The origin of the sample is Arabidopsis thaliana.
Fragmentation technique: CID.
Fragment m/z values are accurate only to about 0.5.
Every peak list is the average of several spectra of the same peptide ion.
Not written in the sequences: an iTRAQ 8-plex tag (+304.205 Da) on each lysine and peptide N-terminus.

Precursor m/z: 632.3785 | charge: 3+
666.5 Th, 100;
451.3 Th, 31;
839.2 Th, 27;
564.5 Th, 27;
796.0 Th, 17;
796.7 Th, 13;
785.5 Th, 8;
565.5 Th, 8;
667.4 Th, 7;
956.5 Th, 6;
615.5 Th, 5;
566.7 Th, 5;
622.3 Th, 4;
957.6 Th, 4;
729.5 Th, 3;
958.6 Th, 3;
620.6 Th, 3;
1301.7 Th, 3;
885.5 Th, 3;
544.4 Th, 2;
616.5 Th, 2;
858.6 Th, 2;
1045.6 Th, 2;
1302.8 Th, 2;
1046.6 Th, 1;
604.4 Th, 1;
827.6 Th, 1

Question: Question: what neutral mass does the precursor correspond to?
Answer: 1894.114 Da, calculated as (m/z − 1.00728) × 3.

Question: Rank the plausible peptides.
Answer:
1. APAALGPYSQAIK (confidence 99%)

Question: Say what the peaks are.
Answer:
ion	m/z
y1	451.3
y2	564.5
b3	544.4
b4	615.5
b6	785.5
b8	1045.6
b11++	666.5
y2 13C	565.5
b4 13C	616.5
b8 13C	1046.6

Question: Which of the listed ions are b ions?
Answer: b3, b4, b6, b8 and b11.

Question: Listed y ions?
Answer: y1 and y2.

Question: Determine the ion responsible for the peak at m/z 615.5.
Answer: The ion b4 gives the peak at m/z 615.5; it corresponds to the first 4 residues (APAA), charge 1+.

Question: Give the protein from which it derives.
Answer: Reactive Intermediate Deaminase A, chloroplastic (RIDA, Q94JQ4), residues 72 to 84.